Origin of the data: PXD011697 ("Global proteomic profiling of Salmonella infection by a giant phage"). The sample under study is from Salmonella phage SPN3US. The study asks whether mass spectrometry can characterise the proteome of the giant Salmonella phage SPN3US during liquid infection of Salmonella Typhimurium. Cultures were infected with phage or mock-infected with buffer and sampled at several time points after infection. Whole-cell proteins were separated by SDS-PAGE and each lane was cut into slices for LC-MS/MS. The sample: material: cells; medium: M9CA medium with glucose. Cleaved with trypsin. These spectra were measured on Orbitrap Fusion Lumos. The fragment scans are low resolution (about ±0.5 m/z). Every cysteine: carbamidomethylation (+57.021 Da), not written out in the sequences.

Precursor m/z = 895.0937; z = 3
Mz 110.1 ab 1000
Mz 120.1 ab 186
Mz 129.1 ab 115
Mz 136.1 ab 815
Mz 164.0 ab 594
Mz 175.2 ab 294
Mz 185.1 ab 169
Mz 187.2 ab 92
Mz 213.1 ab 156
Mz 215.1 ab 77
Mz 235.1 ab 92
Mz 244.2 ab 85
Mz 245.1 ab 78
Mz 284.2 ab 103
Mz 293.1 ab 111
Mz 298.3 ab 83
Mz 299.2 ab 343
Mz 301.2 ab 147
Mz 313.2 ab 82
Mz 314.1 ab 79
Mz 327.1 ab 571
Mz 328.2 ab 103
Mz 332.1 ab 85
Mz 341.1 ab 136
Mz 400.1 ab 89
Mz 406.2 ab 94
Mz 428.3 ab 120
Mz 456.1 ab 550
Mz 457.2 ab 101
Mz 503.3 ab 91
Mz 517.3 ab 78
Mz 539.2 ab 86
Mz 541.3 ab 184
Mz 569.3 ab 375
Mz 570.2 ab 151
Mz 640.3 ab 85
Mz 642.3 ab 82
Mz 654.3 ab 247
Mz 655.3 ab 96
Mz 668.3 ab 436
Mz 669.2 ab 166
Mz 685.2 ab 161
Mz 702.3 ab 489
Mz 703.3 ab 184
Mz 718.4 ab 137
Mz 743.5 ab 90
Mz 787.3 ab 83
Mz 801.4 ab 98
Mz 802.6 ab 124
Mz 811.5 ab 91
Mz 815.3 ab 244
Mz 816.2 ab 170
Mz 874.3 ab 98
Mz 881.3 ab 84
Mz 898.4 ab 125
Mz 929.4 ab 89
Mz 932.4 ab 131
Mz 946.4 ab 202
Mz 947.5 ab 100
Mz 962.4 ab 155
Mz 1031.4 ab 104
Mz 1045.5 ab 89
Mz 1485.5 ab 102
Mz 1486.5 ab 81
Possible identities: {"[+26.0157]-HYEIVFM[+15.9949]VHPDQSEQVPGMIER": "90%"}
PTMs: an acetaldehyde adduct on the N-terminus and oxidation on M7 | Theoretical neutral mass: 2682.2570 Da | Precursor error: +0.8 ppm | Share of listed intensity explained: 55% | Bonds covered: 11 of 21 | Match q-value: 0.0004 | Precursor neutral mass: 2682.259 Da
Labelled peaks: imm. H 110.1 | b1 164.0 | b2 327.1 | b3 456.1 | y6 702.3 | b5 668.3 | b4 569.3 | a2 299.2 | y1 175.2 | b6 815.3 | imm. F 120.1 | y6+i 703.3 | b5+i 669.2 | b7 962.4 | b4+i 570.2 | b17-17^2 or b17-18^2 1031.4 | b3+i 457.2 | y7 801.4 | y13^2 or y19^3 743.5 | y3-17 400.1 | y8 929.4 | a5 640.3 | a6 787.3